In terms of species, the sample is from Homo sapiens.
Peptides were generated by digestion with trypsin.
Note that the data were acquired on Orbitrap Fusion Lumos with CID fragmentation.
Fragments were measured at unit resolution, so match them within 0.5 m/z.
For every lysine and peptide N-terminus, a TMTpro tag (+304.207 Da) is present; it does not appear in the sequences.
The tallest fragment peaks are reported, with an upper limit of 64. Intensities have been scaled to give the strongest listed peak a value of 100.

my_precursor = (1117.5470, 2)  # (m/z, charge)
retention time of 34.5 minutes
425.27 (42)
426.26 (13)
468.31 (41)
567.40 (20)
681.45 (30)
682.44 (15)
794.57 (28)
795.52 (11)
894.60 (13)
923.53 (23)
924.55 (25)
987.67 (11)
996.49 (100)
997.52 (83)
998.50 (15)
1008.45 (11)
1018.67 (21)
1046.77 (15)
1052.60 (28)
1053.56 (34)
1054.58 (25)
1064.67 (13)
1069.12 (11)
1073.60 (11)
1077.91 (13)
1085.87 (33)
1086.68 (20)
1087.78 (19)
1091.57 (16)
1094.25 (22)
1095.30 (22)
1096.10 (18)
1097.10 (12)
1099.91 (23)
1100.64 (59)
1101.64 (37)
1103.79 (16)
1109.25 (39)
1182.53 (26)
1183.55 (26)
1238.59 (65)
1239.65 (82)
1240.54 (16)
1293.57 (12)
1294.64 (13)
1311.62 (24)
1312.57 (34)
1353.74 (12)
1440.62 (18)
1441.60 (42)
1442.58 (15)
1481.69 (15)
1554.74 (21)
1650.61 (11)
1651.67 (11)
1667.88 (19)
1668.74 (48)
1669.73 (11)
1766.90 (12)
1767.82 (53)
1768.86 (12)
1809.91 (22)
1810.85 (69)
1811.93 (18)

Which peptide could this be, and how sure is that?
YVNLEEADNQTLDSYR [very high]

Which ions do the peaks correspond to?
y8 (996.49) | b8 (1238.59) | y3 (425.27) | b1 (468.31) | b3 (681.45) | b4 (794.57) | b6 (1052.60) | y10 (1182.53) | y11 (1311.62) | b5 (923.53) | b13 (1809.91) | b2 (567.40) | y14 (1667.88) | y12 (1440.62) | b3 M+1 (682.44) | y3 M+1 (426.26) | y11-NH3 (1294.64) | y15 (1766.90) | y11-H2O (1293.57) | b4 M+1 (795.52)

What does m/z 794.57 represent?
The identity of the m/z 794.57 peak is b4: the first 4 residues (YVNL), charge 1+.

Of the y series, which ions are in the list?
y3, y8, y10, y11, y12, y14 and y15.

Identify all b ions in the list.
b1, b2, b3, b4, b5, b6, b8 and b13.

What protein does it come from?
Dual specificity protein kinase TTK (TTK, P33981), residues 554 to 569.